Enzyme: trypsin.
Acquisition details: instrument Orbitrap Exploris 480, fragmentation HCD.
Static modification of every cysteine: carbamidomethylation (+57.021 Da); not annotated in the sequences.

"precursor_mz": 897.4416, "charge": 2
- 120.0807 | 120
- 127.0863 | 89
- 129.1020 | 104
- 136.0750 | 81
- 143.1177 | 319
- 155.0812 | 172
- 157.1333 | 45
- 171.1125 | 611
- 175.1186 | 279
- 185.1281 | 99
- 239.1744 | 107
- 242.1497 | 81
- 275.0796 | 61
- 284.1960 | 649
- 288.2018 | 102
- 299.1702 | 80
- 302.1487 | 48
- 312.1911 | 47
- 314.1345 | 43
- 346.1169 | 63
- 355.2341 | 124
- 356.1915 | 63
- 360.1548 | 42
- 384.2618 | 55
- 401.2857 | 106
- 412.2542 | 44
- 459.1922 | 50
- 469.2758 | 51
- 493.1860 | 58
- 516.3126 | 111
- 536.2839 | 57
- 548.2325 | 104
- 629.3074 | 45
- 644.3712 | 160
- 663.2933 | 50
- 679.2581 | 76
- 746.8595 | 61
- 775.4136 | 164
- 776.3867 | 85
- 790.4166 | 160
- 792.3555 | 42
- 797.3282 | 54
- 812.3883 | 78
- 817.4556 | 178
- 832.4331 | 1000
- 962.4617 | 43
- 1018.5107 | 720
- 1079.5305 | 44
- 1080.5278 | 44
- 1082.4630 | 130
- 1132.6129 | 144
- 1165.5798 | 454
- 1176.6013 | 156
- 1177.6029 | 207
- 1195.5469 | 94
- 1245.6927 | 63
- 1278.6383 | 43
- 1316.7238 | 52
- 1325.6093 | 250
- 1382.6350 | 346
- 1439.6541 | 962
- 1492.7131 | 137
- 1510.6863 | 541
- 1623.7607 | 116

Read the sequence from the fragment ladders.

Precursor m/z 897.4416 at 2+ works out to 1792.869 Da neutral mass.

Here is the y series, read from the C-terminus and starting from water plus a proton (19.018):
y1 175.1186: +156.1008 = R
y2 288.2018: +113.0832 = L/I
y3 401.2857: +113.0839 = L/I
y4 516.3126: +115.0269 = D
y5 644.3712: +128.0586 = Q
y6 775.4136: +131.0424 = M
y7 832.4331: +57.0195 = G
y8 1018.5107: +186.0776 = W
y9 1165.5798: +147.0691 = F
y10 1325.6093: +160.0295 = C(+57.02)
y11 1382.6350: +57.0257 = G
y12 1439.6541: +57.0191 = G
y13 1510.6863: +71.0322 = A
y14 1623.7607: +113.0744 = L/I
MH+ exceeds the last y ion by 170.12, corresponding to a gap that may be A + V, or G + L/I (this step gives no order)

The b series goes from the N-terminus, and its starting value is a proton (1.007):
b2 171.1125: +170.1052 = a gap that may be A + V, or G + L/I (this step gives no order)
b3 284.1960: +113.0835 = L/I
b4 355.2341: +71.0381 = A
b5 412.2542: +57.0201 = G
b6 469.2758: +57.0216 = G
b7 629.3074: +160.0316 = C(+57.02)
b9 962.4617: +333.1543 = a gap that may be F + W (this step gives no order)

These steps get as far as [gap 170.1052]LAGGCFWGMQDLLR, leaving the gaps open. Any L could be I.

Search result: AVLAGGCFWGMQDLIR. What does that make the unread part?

AV weighs 170.106, for the gap of 170.1052.
The peptide's calculated mass is 1792.875 Da.

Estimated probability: 0.99
Peak identities:
120.0807 → Imm-F
143.1177 → a2
157.1333 → internal LA-CO
171.1125 → b2
175.1186 → y1
185.1281 → internal LA
242.1497 → internal LAG
275.0796 → internal GGC
284.1960 → b3
288.2018 → y2
299.1702 → internal LAGG
346.1169 → internal AGGC
355.2341 → b4
384.2618 → y3-NH3
401.2857 → y3
412.2542 → b5
469.2758 → b6
516.3126 → y4
629.3074 → b7
644.3712 → y5
775.4136 → y6
812.3883 → y14 2+
832.4331 → y7
962.4617 → b9
1018.5107 → y8
1165.5798 → y9
1325.6093 → y10
1382.6350 → y11
1439.6541 → y12
1510.6863 → y13
1623.7607 → y14
Probable second peptide in the scan: DPTYAIGTAIPFGLNSR, 2+, precursor 896.97. Ions: b3 314.1345, b5 548.2325, y7 790.4166, y11 1132.6129, y12 1245.6927, y13 1316.7238